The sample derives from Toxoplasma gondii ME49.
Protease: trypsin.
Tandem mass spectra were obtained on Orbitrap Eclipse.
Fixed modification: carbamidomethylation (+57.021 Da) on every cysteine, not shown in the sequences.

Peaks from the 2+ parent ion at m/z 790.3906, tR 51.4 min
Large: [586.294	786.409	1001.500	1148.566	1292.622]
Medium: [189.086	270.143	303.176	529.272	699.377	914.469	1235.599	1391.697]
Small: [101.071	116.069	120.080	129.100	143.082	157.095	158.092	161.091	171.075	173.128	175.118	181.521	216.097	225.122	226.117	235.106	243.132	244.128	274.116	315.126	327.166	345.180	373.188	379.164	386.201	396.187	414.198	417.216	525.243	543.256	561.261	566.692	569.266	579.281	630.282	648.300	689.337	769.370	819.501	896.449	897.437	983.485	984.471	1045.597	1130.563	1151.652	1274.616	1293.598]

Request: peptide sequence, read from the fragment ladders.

The uncharged mass of the precursor at m/z 790.3906 (2+) is 1578.767 Da.

y ions: C-terminus first, starting mass water plus a proton (19.018):
y1 175.118: +156.100 = R
y ion 303.176: +128.058 = a gap, perhaps Q, or A + G
y ion 529.272: +226.096 = a gap, perhaps E + P
y ion 586.294: +57.022 = G
y ion 699.377: +113.083 = L/I
y ion 786.409: +87.032 = S
y ion 914.469: +128.060 = Q
y ion 1001.500: +87.031 = S
y ion 1235.599: +234.099 = a gap, perhaps A + Y, or F + S, or H + P
y ion 1292.622: +57.023 = G
y ion 1391.697: +99.075 = V
MH+ minus the last y ion: 188.08 = a gap, perhaps G + M, or S + T

b ions: N-terminus first, starting mass one proton (1.007):
b2 189.086: +188.079 = a gap, perhaps G + M, or S + T
b ion 345.180: +156.094 = a gap, perhaps R, or G + V
b ion 579.281: +234.101 = a gap, perhaps A + Y, or F + S, or H + P
b ion 1148.566: +569.285 = an unresolved gap

b 1148.566 plus y 529.272 differs from the neutral mass plus two protons by 97.06 = P
b 1148.566 plus y 303.176 differs from the neutral mass plus two protons by 129.04 = E

Partial sequence: [188.079]VG[234.101]SQSLGPE[128.058]R. I and L are not distinguished.

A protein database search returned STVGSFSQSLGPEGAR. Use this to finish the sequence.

The gap of 188.079 is ST, calculated 188.080.
The gap of 234.101 is SF, calculated 234.100.
The gap of 128.058 is GA, calculated 128.059.
Calculated mass 1578.764 Da; observed 1578.767 Da.

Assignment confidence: 99%
Annotated peaks: 175.118 y1; 303.176 y3; 529.272 y5; 586.294 y6; 699.377 y7; 786.409 y8; 914.469 y9; 1001.500 y10; 1235.599 y12; 1292.622 y13; 1391.697 y14; 189.086 b2; 345.180 b4; 579.281 b6; 1148.566 b12; 158.092 y1-NH3; 569.266 y6-NH3; 896.449 y9-H2O; 897.437 y9-NH3; 983.485 y10-H2O; 984.471 y10-NH3; 1274.616 y13-H2O; 171.075 b2-H2O; 270.143 b3-H2O; 327.166 b4-H2O; 414.198 b5-H2O; 561.261 b6-H2O; 648.300 b7-H2O; 161.091 a2; 129.100 int. VG-CO; 157.095 int. VG; 216.097 int. SQ; 226.117 int. VGS-H2O; 235.106 int. SF; 244.128 int. VGS; 379.164 int. GSFS; 386.201 int. QSLG; 101.071 imm. Q; 120.080 imm. F